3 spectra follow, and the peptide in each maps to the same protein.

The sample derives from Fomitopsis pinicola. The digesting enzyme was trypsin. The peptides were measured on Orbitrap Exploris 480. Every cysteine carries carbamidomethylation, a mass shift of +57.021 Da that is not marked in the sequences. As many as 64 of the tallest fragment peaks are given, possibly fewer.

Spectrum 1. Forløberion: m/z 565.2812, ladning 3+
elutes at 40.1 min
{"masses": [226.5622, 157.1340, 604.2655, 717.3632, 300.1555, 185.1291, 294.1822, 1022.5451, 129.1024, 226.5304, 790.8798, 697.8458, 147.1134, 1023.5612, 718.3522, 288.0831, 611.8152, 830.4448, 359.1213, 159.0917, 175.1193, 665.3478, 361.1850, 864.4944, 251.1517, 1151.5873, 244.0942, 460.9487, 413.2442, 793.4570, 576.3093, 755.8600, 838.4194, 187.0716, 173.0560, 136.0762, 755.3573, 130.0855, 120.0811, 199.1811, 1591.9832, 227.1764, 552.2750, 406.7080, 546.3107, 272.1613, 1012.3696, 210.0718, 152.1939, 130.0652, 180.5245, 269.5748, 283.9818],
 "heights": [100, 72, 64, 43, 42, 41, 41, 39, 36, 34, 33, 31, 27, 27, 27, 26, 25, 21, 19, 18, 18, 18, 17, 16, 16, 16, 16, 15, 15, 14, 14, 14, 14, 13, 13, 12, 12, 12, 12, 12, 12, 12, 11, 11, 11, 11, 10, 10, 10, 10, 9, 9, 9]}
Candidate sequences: {"IADGDAEGTAKLEEFK": "99%"}
Fragment annotation: 147.1134: y1, 294.1822: y2, 552.2750: y4, 665.3478: y5, 793.4570: y6, 864.4944: y7, 1022.5451: y9, 1151.5873: y10, 576.3093: y10++, 611.8152: y11++, 697.8458: y13++, 755.3573: y14++, 790.8798: y15++, 185.1291: b2, 300.1555: b3, 129.1024: y1-H2O, 130.0855: y1-NH3, 157.1340: a2, 272.1613: a3, 173.0560: int(DG), 187.0716: int(AD), 244.0942: int(ADG), 288.0831: int(DGD), 359.1213: int(ADGD), 120.0811: imm F, 755.8600: y14++ isotope

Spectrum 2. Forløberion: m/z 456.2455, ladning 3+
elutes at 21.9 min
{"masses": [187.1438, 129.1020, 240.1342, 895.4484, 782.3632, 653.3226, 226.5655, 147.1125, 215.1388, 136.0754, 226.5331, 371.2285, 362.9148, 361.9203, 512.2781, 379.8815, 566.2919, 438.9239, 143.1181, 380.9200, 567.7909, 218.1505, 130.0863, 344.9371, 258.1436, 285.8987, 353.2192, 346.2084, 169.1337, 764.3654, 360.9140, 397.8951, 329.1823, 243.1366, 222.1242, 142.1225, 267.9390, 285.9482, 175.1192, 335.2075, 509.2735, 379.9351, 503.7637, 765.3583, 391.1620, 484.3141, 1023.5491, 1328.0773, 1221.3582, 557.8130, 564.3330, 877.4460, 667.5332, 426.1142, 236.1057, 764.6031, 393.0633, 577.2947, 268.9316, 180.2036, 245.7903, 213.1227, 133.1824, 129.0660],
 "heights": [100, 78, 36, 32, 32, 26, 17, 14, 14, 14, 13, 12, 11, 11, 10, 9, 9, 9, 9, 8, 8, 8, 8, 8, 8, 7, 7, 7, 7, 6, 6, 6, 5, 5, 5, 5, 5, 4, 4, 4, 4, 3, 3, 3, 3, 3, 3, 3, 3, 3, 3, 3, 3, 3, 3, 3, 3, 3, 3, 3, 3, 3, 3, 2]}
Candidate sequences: {"TLEKIESGYQAK": "99%"}
Fragment annotation: 147.1125: y1, 218.1505: y2, 346.2084: y3, 509.2735: y4, 566.2919: y5, 653.3226: y6, 782.3632: y7, 895.4484: y8, 1023.5491: y9, 512.2781: y9++, 215.1388: b2, 129.1020: y1-H2O, 130.0863: y1-NH3, 329.1823: y3-NH3, 764.3654: y7-H2O, 877.4460: y8-H2O, 503.7637: y9-NH3++, 567.7909: y10-H2O++, 187.1438: a2, 240.1342: int(EK-H2O), 258.1436: int(EK), 353.2192: int(LEK-H2O), 371.2285: int(LEK), 484.3141: int(LEKI), 136.0754: imm Y

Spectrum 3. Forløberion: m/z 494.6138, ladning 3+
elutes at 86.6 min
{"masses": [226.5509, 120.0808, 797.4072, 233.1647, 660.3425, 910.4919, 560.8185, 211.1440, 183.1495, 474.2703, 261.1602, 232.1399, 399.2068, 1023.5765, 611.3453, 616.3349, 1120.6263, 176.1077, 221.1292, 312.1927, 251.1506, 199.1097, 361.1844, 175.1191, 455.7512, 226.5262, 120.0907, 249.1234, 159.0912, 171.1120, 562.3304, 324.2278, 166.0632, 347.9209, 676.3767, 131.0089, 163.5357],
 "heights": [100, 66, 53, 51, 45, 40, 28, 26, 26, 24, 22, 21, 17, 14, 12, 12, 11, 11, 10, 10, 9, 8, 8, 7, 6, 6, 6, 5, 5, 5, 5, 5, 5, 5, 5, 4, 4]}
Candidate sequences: {"IFTPILHWIEGR": "99%"}
Fragment annotation: 175.1191: y1, 232.1399: y2, 361.1844: y3, 474.2703: y4, 660.3425: y5, 797.4072: y6, 399.2068: y6++, 910.4919: y7, 455.7512: y7++, 1023.5765: y8, 1120.6263: y9, 560.8185: y9++, 611.3453: y10++, 261.1602: b2, 233.1647: a2, 171.1120: int(TP-CO), 183.1495: int(PI-CO), 199.1097: int(TP), 211.1440: int(PI), 221.1292: int(FT-CO), 249.1234: int(FT), 251.1506: int(LH), 312.1927: int(TPI), 324.2278: int(PIL), 120.0808: imm F, 159.0912: imm W

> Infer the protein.
Glucose-6-phosphate 1-dehydrogenase (FOMPIDRAFT_1025831, S8F9M8, Fomitopsis schrenkii).

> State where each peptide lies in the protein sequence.
IADGDAEGTAKLEEFK (70-85), TLEKIESGYQAK (107-118), IFTPILHWIEGR (446-457).

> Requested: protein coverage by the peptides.
Sequence coverage is 8% (40 of 503 residues).